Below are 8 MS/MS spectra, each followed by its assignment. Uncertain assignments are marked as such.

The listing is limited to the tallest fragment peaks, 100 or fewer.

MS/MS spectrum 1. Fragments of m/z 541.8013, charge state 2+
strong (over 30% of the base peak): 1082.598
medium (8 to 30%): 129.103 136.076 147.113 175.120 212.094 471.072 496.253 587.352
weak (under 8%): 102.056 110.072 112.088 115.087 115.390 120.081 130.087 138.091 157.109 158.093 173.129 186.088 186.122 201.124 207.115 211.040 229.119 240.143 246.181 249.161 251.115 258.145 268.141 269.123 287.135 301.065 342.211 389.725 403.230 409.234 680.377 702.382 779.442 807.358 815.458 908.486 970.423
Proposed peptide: [Gln->pyro-Glu]-QRDLLIEGR
Match probability: 80%
Also possible: [Gln->pyro-Glu]-QRDLLIGER (confidence 10%)
These differ by one swap of neighbours.
Peaks accounted for, taking the likeliest candidate: imm. E = 102.056, imm. R-NH3 = 112.088, y1-H2O = 157.109, y1-NH3 = 158.093, y1 = 175.120, a2 = 240.143, b2-NH3 = 251.115, b2 = 268.141, y6-NH3^2+ = 342.211, b4 = 496.253, y5 = 587.352, y7 = 815.458, b8 = 908.486, precursor = 1082.598

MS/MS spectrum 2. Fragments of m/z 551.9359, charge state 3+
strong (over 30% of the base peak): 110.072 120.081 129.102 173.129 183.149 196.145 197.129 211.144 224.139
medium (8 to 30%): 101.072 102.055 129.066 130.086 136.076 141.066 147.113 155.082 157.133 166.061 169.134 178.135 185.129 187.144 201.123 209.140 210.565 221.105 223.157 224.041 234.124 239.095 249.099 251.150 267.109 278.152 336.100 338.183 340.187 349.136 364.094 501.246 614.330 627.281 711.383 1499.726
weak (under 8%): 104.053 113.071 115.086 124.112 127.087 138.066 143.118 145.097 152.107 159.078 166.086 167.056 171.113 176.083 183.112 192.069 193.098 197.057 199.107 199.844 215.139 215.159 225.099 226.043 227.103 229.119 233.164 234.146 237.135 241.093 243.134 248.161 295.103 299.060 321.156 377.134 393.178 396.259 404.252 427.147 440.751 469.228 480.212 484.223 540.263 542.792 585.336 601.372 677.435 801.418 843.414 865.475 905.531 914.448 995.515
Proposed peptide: TIFHAGDTALFSDMK
Match probability: 99%
Explained intensity: 26%; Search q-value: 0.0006
Peaks accounted for: imm. M = 104.053, imm. H = 110.072, imm. F = 120.081, y1-H2O = 129.102, y1-NH3 = 130.086, y1 = 147.113, a2 = 187.144, b2-H2O = 197.129, b2 = 215.139, y2 = 278.152, y3 = 393.178, y4 = 480.212, y5 = 627.281, b8 = 843.414, b9 = 914.448

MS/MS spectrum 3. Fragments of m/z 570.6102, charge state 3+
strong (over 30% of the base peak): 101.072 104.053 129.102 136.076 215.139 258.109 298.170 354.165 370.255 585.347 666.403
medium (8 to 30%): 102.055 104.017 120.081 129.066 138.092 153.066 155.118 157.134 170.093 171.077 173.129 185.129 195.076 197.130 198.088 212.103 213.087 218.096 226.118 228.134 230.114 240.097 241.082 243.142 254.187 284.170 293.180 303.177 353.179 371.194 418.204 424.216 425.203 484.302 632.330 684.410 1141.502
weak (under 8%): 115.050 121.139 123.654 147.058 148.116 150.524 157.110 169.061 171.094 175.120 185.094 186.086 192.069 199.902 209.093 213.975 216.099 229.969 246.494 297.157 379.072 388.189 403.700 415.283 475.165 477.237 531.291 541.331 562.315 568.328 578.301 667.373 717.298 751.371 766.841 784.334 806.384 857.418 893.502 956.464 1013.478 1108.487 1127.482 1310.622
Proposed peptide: EIYAALDQC[+71.0371]TIDQR
Match probability: 90%
Peaks accounted for: imm. Q = 101.072, a1 = 102.055, imm. Y = 136.076, y1-H2O = 157.110, y1 = 175.120, a2 = 215.139, y2 = 303.177, b3-H2O = 388.189, y6^2+ = 403.700, y3 = 418.204, b4 = 477.237, y4 = 531.291, y5 = 632.330, y6 = 806.384

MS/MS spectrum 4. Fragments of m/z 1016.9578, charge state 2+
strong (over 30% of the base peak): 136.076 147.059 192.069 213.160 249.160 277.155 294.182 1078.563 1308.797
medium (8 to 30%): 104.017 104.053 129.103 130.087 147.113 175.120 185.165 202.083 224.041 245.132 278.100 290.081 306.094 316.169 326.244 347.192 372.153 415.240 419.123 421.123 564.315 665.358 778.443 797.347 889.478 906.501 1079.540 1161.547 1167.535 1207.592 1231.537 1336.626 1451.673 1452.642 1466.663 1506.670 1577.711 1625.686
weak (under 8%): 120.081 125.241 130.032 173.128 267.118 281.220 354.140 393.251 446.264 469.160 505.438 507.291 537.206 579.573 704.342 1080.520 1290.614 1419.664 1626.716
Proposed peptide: IYMC[+71.0371]DEEGDQLTGNVFK
Match probability: 90%
Peaks accounted for: imm. M = 104.053, imm. F = 120.081, y1-H2O = 129.103, y1-NH3 = 130.087, imm. Y = 136.076, y1 = 147.113, a2 = 249.160, b2 = 277.155, internal-MC[+71.0371]-CO = 278.100, internal-C[+71.0371]D = 290.081, y2 = 294.182, internal-MC[+71.0371] = 306.094, y3 = 393.251, internal-C[+71.0371]DE = 419.123, internal-MC[+71.0371]D = 421.123, internal-YMC[+71.0371] = 469.160, y4 = 507.291, y5 = 564.315, y6 = 665.358, y7 = 778.443, y8-NH3 = 889.478, y8 = 906.501, y10 = 1078.563, y11 = 1207.592, y12 = 1336.626, y13 = 1451.673, y14 = 1625.686

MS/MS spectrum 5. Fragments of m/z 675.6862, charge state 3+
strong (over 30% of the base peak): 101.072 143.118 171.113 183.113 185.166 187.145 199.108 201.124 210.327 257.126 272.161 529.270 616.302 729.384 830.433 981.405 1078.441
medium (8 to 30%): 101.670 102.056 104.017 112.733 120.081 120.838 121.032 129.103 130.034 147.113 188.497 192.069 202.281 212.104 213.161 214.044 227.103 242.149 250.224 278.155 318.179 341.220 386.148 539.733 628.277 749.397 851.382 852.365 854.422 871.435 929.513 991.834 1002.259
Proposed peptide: VLQQPNC[+71.0371]LEVTISPNGNK
Match probability: 90%
Peaks accounted for: imm. Q = 101.072, imm. E = 102.056, y1-H2O = 129.103, y1 = 147.113, a2 = 185.166, b2 = 213.161, y3 = 318.179, b3 = 341.220, internal-PNC[+71.0371] = 386.148, y5 = 529.270, y6 = 616.302, internal-PNC[+71.0371]LE = 628.277, y7 = 729.384, y8 = 830.433, b7 = 854.422, y9 = 929.513

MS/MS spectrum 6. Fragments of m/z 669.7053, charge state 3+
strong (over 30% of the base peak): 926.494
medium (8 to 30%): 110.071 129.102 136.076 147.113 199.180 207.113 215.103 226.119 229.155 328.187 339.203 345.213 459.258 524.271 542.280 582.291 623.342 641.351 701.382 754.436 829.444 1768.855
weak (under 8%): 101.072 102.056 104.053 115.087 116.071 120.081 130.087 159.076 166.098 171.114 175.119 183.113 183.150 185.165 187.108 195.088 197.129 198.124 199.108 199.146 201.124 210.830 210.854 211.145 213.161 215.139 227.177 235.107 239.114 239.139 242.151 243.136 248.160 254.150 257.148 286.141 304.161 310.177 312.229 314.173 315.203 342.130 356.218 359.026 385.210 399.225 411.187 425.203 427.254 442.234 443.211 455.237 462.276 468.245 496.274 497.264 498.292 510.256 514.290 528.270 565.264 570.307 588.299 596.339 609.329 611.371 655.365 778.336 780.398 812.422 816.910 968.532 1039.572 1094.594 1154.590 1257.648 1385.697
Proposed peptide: IEAVSLSELLQSVIQSYK
Match probability: 90%
Explained intensity: 14%; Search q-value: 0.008
Peaks accounted for: imm. Q = 101.072, imm. E = 102.056, y1-H2O = 129.102, y1-NH3 = 130.087, imm. Y = 136.076, y1 = 147.113, y3^2+ = 199.108, a2 = 215.139, b2 = 243.136, y2 = 310.177, b3 = 314.173, y8-NH3^2+ = 468.245, y13^2+ = 754.436, b8 = 829.444

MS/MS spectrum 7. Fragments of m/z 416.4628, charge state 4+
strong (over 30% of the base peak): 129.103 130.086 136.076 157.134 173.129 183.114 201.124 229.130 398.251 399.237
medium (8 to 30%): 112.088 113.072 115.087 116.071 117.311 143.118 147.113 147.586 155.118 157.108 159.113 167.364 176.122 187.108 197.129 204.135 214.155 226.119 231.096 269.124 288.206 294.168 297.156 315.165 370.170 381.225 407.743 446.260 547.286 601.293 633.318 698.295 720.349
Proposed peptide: RHMGTDYKVEIEGK
Match probability: 90%
Explained intensity: 29%; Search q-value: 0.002
Peaks accounted for: imm. R-NH3 = 112.088, y1-H2O = 129.103, y1-NH3 = 130.086, imm. Y = 136.076, y1 = 147.113, b2^2+ = 147.586, y2-NH3 = 187.108, y2 = 204.135, b2 = 294.168, y3-H2O = 315.165, y4 = 446.260, b6 = 698.295

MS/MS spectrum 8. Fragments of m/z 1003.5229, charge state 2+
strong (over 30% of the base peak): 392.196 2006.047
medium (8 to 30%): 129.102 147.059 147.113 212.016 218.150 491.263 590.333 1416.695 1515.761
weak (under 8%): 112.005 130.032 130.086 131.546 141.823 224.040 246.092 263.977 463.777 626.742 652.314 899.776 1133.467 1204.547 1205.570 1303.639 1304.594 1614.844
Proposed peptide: IREYAAGENAEVIVVC[+71.0371]AK
Match probability: 90%
Peaks accounted for: y1-H2O = 129.102, y1-NH3 = 130.086, y1 = 147.113, y2 = 218.150, internal-C[+71.0371]A = 246.092, y3 = 392.196, y4 = 491.263, y5 = 590.333, b12^2+ = 652.314, b11 = 1204.547, b12 = 1303.639, b13 = 1416.695, b14 = 1515.761, b15 = 1614.844

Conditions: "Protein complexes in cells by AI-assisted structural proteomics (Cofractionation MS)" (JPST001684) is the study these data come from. The sample was prepared from Bacillus subtilis subsp. subtilis str. 168. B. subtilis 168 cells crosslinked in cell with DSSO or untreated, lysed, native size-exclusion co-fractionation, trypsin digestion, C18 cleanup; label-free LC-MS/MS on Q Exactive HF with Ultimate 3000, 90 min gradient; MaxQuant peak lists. Digestion of the proteins employed trypsin.